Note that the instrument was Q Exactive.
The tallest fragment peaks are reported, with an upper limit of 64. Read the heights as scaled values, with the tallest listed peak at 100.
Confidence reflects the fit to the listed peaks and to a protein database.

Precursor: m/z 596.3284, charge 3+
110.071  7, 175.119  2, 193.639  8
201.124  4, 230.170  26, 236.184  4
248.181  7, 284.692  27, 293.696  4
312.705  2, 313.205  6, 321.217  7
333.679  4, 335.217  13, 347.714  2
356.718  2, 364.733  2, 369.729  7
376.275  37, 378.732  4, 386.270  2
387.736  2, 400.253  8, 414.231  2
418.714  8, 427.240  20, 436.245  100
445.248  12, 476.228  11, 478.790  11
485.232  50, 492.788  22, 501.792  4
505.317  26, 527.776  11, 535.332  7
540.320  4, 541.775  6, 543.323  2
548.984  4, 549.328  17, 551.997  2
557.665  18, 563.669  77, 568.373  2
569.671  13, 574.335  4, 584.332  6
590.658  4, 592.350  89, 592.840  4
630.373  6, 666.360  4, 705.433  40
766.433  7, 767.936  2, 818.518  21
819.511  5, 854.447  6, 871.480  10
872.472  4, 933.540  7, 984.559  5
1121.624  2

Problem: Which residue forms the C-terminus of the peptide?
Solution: That is lysine (K).

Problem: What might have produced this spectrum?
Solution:
#1 (tmt)-RIS(ph)TSDILSEK(tmt) (0.98)

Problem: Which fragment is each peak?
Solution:
m/z 193.64: b1++
m/z 201.12: LS internal
m/z 230.17: tag ion
m/z 284.69: b3-H3PO4++
m/z 333.68: b3++
m/z 335.22: b4-H3PO4++
m/z 376.28: y1
m/z 378.73: b5-H3PO4++
m/z 386.27: b1
m/z 418.71: b5-H2O++
m/z 436.25: b6-H3PO4++
m/z 476.23: b6-H2O++
m/z 485.23: b6++
m/z 492.79: b7-H3PO4++
m/z 505.32: y2
m/z 541.78: b7++
m/z 549.33: b8-H3PO4++
m/z 563.67: prec-H3PO4+++
m/z 568.37: b3-H3PO4
m/z 574.34: y3-H2O
m/z 590.66: prec-NH3+++
m/z 592.35: y3
m/z 592.84: b9-H3PO4++
m/z 705.43: y4
m/z 818.52: y5
m/z 819.51: y5 M+1
m/z 871.48: b6-H3PO4
m/z 872.47: b6-H3PO4 M+1
m/z 933.54: y6
m/z 984.56: b7-H3PO4
m/z 1121.62: y8

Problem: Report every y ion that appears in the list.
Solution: y1, y2, y3, y4, y5, y6 and y8.

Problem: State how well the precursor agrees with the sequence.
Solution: We calculate m/z 596.3287, so the error is -0.5 ppm.

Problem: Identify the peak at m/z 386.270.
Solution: The m/z 386.270 peak is b1, meaning the first residue (R), charge 1+.